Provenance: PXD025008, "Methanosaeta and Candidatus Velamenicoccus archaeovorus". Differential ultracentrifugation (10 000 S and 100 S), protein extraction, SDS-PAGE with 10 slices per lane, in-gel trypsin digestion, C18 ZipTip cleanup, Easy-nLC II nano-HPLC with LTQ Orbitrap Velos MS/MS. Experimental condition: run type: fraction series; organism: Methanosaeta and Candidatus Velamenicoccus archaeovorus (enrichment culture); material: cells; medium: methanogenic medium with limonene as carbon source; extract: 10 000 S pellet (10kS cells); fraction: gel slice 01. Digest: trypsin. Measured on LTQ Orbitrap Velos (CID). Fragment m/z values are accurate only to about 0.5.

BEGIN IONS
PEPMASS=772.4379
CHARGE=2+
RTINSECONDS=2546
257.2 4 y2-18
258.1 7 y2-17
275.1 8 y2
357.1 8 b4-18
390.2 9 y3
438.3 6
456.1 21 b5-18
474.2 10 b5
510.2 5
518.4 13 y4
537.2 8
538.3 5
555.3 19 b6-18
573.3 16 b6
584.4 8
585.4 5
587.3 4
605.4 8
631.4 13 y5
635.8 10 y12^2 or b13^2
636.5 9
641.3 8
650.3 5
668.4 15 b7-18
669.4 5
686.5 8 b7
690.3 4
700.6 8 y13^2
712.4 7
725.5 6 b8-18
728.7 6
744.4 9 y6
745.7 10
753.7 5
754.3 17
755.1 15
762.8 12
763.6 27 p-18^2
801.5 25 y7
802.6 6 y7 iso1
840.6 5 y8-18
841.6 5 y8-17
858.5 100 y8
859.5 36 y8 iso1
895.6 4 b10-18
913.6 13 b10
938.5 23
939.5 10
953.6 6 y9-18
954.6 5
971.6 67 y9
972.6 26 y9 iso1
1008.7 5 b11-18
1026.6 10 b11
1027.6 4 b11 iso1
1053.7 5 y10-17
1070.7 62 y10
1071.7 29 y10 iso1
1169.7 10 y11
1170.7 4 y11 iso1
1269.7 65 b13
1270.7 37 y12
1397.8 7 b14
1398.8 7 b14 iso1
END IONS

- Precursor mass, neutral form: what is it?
  The value is 1542.861 Da, the product of (m/z − 1.00728) and 2.

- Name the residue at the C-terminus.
  K (lysine).

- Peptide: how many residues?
  15 amino acid residues.

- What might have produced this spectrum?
  SGETVVIGGLIKDQK
Match probability: 99%

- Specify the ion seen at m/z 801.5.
  Identity of m/z 801.5: y7 - the last 7 residues (GLIKDQK), charge 1+.

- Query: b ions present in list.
  b5, b6, b7, b10, b11, b13 and b14.